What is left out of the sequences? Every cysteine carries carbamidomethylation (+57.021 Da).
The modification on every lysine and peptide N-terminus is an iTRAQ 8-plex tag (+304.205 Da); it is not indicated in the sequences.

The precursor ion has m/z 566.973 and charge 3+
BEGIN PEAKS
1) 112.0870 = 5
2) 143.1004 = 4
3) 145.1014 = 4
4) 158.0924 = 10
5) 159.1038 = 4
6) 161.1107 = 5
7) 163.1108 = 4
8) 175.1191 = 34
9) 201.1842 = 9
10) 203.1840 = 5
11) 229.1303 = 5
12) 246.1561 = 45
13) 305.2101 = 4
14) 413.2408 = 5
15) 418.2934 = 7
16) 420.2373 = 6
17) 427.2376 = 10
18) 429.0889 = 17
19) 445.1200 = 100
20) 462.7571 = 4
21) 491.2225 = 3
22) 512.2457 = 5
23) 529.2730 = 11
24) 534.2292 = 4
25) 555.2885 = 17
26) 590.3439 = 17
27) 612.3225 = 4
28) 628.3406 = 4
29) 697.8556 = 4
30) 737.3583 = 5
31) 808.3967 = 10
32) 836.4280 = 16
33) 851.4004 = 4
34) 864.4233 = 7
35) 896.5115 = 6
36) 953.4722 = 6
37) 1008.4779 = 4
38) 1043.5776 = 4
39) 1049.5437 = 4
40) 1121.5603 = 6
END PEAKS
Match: IGDLQAFVGPEAR with a sodium ion in place of a proton (+21.982 Da); the site is not settled
Certainty: 90%
Precursor neutral mass: 1697.897 Da
Peak labels: imm R-NH3 = 112.0870, y1-NH3 = 158.0924, y1 = 175.1191, y2-NH3 = 229.1303, y2 = 246.1561, whole tag = 305.2101, b1 = 418.2934, y5-NH3 = 512.2457, y5 = 529.2730, b3 = 612.3225, y6 = 628.3406

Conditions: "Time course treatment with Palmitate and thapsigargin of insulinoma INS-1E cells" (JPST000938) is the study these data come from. Sample: Rattus rattus. Recorded for this sample: material: INS-1E insulinoma cells; strain: INS-1E. The protease used was trypsin. For these measurements the instrument was LTQ Orbitrap Velos and fragmentation was done by HCD.